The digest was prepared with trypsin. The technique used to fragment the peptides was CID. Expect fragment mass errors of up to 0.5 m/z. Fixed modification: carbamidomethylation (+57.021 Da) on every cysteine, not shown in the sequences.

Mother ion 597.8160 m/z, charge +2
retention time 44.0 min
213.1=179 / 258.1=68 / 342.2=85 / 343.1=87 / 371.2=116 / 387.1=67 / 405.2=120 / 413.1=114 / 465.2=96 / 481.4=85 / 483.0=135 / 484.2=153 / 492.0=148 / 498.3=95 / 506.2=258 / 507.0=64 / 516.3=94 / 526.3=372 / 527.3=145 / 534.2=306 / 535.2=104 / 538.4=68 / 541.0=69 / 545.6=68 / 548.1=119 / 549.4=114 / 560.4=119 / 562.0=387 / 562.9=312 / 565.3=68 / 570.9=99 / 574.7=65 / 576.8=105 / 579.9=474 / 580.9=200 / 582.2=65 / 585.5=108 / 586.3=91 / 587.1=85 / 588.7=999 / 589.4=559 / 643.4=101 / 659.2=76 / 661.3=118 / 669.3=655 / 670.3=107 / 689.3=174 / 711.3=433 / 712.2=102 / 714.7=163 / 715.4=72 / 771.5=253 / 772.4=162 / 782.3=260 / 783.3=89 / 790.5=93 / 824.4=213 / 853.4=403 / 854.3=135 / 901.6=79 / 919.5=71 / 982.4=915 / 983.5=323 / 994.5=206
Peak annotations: 405.2 y3 +EEK, 506.2 y4 +T, 669.3 y5 +Y, 782.3 y6 +L, 853.4 y7 +A, 982.4 y8 +E, 213.1 b2 +VL, 342.2 b3 +E, 413.1 b4 +A, 526.3 b5 +L, 689.3 b6 +Y, 790.5 b7 +T, 919.5 b8 +E, 258.1 y2-H2O, 387.1 y3-H2O, 901.6 b8-H2O, 498.3 a5, 588.7 p-H2O(2+), 527.3 b5 13C, 670.3 y5 13C, 783.3 y6 13C, 854.3 y7 13C, 983.5 y8 13C
Putative IDs:
1. VLEALYTEEK, probability 0.99
Mods: none
Chemical formula: C54H87N11O19
Calculated mass: 1193.6180 Da
Precursor mass error: -0.4 ppm
Intensity explained: 47%
Backbone bonds with an ion: 7 of 9
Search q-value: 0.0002
Neutral mass: 1193.617 Da
Residues whose order the peaks leave open: V1-L2, E9-K10